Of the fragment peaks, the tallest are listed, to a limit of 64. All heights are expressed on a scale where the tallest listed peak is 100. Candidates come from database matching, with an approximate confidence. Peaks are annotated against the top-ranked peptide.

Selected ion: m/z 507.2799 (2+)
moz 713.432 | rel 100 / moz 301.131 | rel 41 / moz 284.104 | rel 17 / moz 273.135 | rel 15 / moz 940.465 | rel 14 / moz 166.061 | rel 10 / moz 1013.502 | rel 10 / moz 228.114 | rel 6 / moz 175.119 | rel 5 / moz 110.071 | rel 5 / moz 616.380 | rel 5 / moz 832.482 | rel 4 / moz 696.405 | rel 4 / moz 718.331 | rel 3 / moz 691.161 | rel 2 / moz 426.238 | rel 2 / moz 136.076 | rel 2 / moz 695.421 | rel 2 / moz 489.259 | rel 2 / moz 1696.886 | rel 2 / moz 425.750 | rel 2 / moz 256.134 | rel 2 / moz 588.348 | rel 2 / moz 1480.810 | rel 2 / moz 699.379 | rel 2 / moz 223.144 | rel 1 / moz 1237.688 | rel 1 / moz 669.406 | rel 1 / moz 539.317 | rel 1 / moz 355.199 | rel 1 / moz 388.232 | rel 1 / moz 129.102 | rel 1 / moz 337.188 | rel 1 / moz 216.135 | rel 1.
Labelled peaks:
175.12	y1
616.38	y6
713.43	y7
425.75	y8++
301.13	b2
695.42	y7-H2O
696.41	y7-NH3
832.48	y8-H2O
273.14	a2
355.20	internal PGTV
426.24	internal PGTVA
539.32	internal PGTVAL
110.07	immonium H
136.08	immonium Y
First choice: YHPGTVALR
Certainty: high
Could also be: none
Mods: none
Precursor mass error: -0.2 ppm
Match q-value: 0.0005
From protein: Histone H3 (H3f4, A0A8I4SYN6)
Organism: Mus musculus
Measured neutral mass: 1012.545 Da
Residues the ladder does not order: G4-L8

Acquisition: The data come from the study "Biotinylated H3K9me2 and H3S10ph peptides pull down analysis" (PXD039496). The sample material stems from Mus musculus. The sample: strain: EGFP-SSC cell line; material: spermatogonial stem cell lysate; treatment: H3S10ph peptide bait; time: 48 h differentiation co-culture; extract: biotin-streptavidin peptide pull-down, on-bead digest. Proteolytic enzyme: trypsin. Spectra from Orbitrap Fusion Lumos. Fragment m/z values are singly charged equivalents where a charge could be assigned, and as recorded otherwise.